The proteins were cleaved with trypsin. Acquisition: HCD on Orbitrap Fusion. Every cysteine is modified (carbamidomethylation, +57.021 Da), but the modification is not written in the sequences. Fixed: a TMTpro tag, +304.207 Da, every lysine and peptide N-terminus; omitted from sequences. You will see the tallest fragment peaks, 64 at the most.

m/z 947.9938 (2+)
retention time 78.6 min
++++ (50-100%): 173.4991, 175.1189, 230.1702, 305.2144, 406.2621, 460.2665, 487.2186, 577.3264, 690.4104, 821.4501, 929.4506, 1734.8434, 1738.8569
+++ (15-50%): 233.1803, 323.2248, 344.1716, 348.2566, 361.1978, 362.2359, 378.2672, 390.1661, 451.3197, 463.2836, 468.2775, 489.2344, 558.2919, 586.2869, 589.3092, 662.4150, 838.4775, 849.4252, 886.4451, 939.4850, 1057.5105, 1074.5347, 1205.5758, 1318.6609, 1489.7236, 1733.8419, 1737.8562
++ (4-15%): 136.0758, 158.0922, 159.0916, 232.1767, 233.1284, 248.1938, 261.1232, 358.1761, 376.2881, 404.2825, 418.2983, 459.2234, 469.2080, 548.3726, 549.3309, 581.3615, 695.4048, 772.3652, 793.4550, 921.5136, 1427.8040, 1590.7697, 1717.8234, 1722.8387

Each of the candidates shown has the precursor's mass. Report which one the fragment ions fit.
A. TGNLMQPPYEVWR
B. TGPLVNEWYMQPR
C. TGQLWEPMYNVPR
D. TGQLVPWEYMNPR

A, sequence TGNLMQPPYEVWR.

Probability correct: 0.99
Matched peaks:
136.0758 Imm-Y
158.0922 y1-NH3
159.0916 Imm-W
175.1189 y1
233.1284 int. PY-CO
261.1232 int. PY
305.2144 whole tag
344.1716 y2-NH3
358.1761 int. PPY
361.1978 y2
378.2672 a1
390.1661 int. PYE
406.2621 b1
460.2665 y3
463.2836 b2
487.2186 int. PPYE
489.2344 int. PYEV
549.3309 a3
577.3264 b3
586.2869 int. PPYEV
589.3092 y4
662.4150 a4
690.4104 b4
772.3652 int. PPYEVW
793.4550 a5
821.4501 b5
849.4252 y6
929.4506 y7-NH3
939.4850 precursor-NH3 2+
1057.5105 y8-NH3
1074.5347 y8
1205.5758 y9
1318.6609 y10
1489.7236 y12